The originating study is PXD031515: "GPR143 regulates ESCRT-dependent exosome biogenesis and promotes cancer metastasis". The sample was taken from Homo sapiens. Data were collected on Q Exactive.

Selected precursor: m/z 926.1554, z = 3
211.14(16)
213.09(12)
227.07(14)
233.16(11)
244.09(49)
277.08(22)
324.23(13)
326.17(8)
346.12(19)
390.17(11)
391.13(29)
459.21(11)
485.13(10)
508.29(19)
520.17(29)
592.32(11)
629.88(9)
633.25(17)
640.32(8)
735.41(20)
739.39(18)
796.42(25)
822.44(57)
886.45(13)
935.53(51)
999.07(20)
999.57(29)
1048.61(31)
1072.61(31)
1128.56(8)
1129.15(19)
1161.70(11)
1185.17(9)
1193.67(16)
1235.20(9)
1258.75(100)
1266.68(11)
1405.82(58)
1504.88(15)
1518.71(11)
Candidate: DQM[+15.9949]ELFLQNHVFPLLLSNLGYLR [99%]
Error: +0.9 ppm | Intensity explained: 79% | Backbone bonds with an ion: 14 of 22 | Source protein: Importin-8 (IPO8, O15397) | Taxon: Homo sapiens | Observed mass: 2775.444 Da
Fragment annotation:
- 1258.75: y11
- 1405.82: y12
- 822.44: y7
- 935.53: y8
- 244.09: b2
- 1072.61: y18++
- 1048.61: y9
- 391.13: b3
- 520.17: b4
- 999.57: y17++ isotope
- 277.08: internal-M[+15.9949]E
- 735.41: y6
- 999.07: y17++
- 508.29: y4
- 1129.15: y19++
- 633.25: b5
- 1193.67: y20++
- 211.14: internal-PL
- 1504.88: y13
- 227.07: b2-NH3
- 324.23: internal-PLL
- 390.17: internal-M[+15.9949]EL
- 1518.71: b12
- 1161.70: y10
- 629.88: y11++